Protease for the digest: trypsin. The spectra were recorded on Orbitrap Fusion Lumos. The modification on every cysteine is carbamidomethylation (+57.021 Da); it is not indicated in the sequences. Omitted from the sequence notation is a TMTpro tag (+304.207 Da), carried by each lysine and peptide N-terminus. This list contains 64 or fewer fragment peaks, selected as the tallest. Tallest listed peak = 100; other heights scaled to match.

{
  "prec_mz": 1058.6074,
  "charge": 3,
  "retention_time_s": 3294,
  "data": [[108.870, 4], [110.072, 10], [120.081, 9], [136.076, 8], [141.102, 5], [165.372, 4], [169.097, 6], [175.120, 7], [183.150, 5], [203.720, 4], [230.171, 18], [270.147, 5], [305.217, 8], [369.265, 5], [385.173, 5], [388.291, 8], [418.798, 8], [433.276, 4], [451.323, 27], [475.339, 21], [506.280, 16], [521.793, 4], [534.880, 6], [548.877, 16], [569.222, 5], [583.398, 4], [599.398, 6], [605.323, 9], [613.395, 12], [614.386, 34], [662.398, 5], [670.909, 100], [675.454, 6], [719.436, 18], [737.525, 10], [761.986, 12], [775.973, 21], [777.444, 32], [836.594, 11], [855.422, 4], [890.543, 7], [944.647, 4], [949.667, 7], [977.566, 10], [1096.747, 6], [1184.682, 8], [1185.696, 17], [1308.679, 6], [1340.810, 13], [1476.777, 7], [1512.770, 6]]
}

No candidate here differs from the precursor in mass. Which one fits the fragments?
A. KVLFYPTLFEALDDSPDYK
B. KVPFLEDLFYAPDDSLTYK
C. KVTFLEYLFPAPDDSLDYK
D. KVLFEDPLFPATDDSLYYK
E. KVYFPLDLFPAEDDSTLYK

Final answer: D, KVLFEDPLFPATDDSLYYK. Series b and y, matched ions: 10 for A, 9 for B, 7 for C, 20 for D and 6 for E.

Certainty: 90%
Fragment matches:
ion	m/z
F immonium	120.081
Y immonium	136.076
internal PA-CO	141.102
internal PA	169.097
internal PAT	270.147
cleaved tag	305.217
b1++	369.265
internal PATD	385.173
b2++	418.798
y1	451.323
b3++	475.339
b4++	548.877
b5++	613.395
y2	614.386
b6-NH3++	662.398
b6++	670.909
b7++	719.436
b1	737.525
b8++	775.973
y3	777.444
b2	836.594
y4	890.543
b3	949.667
y5	977.566
b4	1096.747
y8	1308.679
b6	1340.810
y10	1476.777